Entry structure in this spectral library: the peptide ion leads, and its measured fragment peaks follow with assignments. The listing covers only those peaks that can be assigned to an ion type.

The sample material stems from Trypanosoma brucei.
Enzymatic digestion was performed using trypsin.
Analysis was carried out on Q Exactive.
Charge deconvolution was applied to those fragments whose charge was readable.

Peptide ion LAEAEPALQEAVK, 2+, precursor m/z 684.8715
101.071(6) [imm Q]
102.056(9) [imm E]
129.103(16) [y1-H2O]
130.087(8) [y1-NH3]
147.113(9) [y1]
157.134(20) [a2]
185.129(25) [b2]
272.122(9) [int(AEA)]
282.180(3) [int(PAL)]
312.121(2) [int(EAE-H2O)]
314.171(18) [b3]
330.129(4) [int(EAE)]
385.207(6) [b4]
401.167(4) [int(AEAE)]
410.241(4) [int(PALQ)]
446.260(3) [y4]
539.281(5) [int(PALQE)]
574.320(4) [y5]
610.319(10) [int(PALQEA)]
758.441(4) [y7]
855.496(100) [y8]
984.537(9) [y9]
1055.578(8) [y10]
1184.612(4) [y11]
Confidence in the match: confident

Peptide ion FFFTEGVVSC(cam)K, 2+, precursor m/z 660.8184
120.081(100) [imm F]
129.103(7) [y1-H2O]
130.086(3) [y1-NH3]
133.043(11) [imm C(cam)]
147.113(7) [y1]
187.108(3) [int(VS)]
221.129(4) [int(FT-CO)]
248.070(2) [int(SC(cam))]
249.123(5) [int(FT)]
267.149(71) [a2]
286.140(2) [int(EGV)]
295.145(29) [b2]
307.143(10) [y2]
376.165(2) [y3-H2O]
387.190(2) [int(TEGV)]
394.176(28) [y3]
435.189(2) [int(FTEG)]
475.233(2) [y4-H2O]
493.244(17) [y4]
592.313(3) [y5]
649.334(22) [y6]
760.365(3) [y7-H2O]
778.377(16) [y7]
861.414(2) [y8-H2O]
879.425(29) [y8]
1008.482(5) [y9-H2O]
1026.493(31) [y9]
1173.562(4) [y10]
Confidence in the match: confident

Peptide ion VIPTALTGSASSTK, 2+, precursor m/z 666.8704
129.103(36) [y1-H2O]
130.086(14) [y1-NH3]
147.113(31) [y1]
185.165(72) [a2]
213.160(13) [b2]
252.134(29) [int(PTA-H2O)]
270.146(35) [int(PTA)]
383.230(19) [int(IPTA)]
560.797(94) [y12 2+]
637.316(45) [y7]
738.362(100) [y8]
851.448(44) [y9]
922.486(91) [y10]
1023.535(41) [y11]
1102.582(24) [y12-H2O]
1120.586(71) [y12]
Confidence in the match: confident